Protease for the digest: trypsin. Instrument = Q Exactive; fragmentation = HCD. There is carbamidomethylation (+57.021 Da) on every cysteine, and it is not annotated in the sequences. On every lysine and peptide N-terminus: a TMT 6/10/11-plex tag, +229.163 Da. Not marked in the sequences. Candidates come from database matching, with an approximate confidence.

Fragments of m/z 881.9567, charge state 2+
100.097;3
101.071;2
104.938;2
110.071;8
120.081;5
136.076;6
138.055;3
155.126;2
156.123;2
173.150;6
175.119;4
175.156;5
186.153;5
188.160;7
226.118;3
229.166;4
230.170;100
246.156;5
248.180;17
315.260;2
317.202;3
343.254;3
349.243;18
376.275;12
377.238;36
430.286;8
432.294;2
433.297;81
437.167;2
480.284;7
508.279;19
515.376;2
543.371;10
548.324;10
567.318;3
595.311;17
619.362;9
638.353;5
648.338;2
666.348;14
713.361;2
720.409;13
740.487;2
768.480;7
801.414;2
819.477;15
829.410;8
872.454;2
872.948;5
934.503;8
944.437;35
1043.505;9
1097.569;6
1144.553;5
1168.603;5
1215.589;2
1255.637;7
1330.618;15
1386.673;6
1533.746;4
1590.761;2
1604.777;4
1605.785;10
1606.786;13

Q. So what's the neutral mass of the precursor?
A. Using (m/z − 1.00728) × 2, the mass is 1761.899 Da.

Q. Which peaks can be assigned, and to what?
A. y1 at 376.275 | y2 at 433.297 | y3 at 548.324 | y4 at 619.362 | y5 at 720.409 | y6 at 819.477 | y7 at 934.503 | y8 at 1097.569 | y9 at 1168.603 | y10 at 1255.637 | y11 at 1386.673 | b1 at 377.238 | b2 at 508.279 | b3 at 595.311 | b4 at 666.348 | b5 at 829.410 | b6 at 944.437 | b7 at 1043.505 | b8 at 1144.553 | b9 at 1215.589 | b10 at 1330.618 | b4-H2O at 648.338 | a1 at 349.243 | a2 at 480.284 | a3 at 567.318 | a4 at 638.353 | a5 at 801.414 | p-H2O²⁺ at 872.948 | int SAYD at 437.167 | immonium F at 120.081 | immonium Y at 136.076 | whole tag at 230.170

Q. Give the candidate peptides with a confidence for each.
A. FMSAYDVTADGK 0.99

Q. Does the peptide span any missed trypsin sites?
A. The peptide contains none.

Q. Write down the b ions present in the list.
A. b1, b2, b3, b4, b5, b6, b7, b8, b9 and b10.

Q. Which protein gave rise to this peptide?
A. Secretagogin (SCGN, A0A669DR88), residues 62 to 73.